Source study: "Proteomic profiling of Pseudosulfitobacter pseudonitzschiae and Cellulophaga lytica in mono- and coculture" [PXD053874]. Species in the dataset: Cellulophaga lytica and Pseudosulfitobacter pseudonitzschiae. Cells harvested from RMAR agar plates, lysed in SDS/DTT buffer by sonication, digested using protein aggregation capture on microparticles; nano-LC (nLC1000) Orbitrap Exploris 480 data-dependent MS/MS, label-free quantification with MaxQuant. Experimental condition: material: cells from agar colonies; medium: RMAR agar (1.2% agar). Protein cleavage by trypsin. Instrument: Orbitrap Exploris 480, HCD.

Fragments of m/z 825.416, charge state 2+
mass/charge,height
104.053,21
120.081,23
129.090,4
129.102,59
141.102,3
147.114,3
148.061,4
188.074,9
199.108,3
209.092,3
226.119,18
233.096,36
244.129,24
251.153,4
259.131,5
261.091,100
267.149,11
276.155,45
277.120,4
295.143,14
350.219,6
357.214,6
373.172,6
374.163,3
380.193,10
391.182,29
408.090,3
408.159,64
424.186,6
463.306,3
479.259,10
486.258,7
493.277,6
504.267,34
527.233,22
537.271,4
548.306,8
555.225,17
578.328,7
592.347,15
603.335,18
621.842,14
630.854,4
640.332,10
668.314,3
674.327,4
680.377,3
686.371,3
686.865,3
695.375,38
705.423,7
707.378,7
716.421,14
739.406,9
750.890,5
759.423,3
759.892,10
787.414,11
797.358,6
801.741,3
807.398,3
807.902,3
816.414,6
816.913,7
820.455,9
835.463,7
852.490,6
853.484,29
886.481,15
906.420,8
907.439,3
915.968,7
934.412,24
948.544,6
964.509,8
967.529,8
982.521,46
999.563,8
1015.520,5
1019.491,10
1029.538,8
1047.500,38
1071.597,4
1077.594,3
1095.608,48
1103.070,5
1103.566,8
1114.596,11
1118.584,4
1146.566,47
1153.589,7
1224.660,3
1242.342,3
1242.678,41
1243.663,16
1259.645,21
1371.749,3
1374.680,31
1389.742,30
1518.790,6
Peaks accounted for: b2+ (261.091); b3+ (408.159); y9+ (1095.608); b9+ (1146.566); y8+ (982.521); y2+ (276.155); y10+ (1242.678); y11++ (695.375); b8+ (1047.500); a2+ (233.096); y4+ (504.267); b11+ (1374.680); y11+ (1389.742); y7+ (853.484); y3+ (391.182); int DK (244.129); b7+ (934.412); F immonium (120.081); a4+ (527.233); b10+ (1259.645); M immonium (104.053); y5+ (603.335); b4+ (555.225); y6+ (716.421); int FF (295.143); y10++ (621.842); int FF-CO (267.149); y12++ (759.892); int EHLV (479.259); int IEH (380.193); a7+ (906.420); y8-H2O+ (964.509); y9++ (548.306); p-NH3++ (816.913); y7-H2O+ (835.463); y4-H2O+ (486.258); int LDK (357.214); b6+ (797.358); int EFF (424.186); int IEHL (493.277); int HLV (350.219); y12+ (1518.790); y3-H2O+ (373.172); p-H2O++ (816.414); y12-H2O++ (750.890); y2-NH3+ (259.131); y1+ (148.061); int EF (277.120); int HL (251.153); int EFFI (537.271); b5+ (668.314); y9-H2O+ (1077.594); y11-NH3++ (686.865); y10-H2O+ (1224.660); y11-H2O++ (686.371); int HLVL (463.306)
Suggested sequence: MEFFIEHLVLDKE [very high]
Modifications: none
Formula: C77H116N16O22S
Calculated monoisotopic mass: 1648.8171 Da
Protein match: Dipeptidyl-peptidase IV (Celly_3275, F0RF75)
Species: Cellulophaga lytica
Observed mass: 1648.817 Da
Specificity: one end was not made by the enzyme